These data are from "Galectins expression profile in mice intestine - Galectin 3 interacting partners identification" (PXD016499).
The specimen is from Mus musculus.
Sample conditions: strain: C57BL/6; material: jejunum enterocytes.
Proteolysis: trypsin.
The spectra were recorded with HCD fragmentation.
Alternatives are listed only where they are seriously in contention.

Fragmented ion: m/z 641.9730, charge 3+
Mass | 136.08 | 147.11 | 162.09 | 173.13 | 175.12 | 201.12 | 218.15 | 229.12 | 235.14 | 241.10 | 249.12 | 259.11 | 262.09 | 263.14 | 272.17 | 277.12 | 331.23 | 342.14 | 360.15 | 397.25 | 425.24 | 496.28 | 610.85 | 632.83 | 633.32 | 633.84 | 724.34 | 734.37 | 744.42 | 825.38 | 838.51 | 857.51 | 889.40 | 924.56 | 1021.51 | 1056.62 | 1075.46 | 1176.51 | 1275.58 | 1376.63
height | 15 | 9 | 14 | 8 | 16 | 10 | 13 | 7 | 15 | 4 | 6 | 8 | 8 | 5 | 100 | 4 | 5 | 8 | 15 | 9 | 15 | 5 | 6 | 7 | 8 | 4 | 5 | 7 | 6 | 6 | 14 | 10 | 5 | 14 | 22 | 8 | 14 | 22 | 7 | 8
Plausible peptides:
1. (+42.01)-FSTVTGESGSADTVRDPR	toss-up
Annotation: 175.12 -> y1+, 272.17 -> y2+, 724.34 -> y14++, 277.12 -> b2+, 259.11 -> b2-H2O+, 360.15 -> b3-H2O+, 162.09 -> a1+, 249.12 -> a2+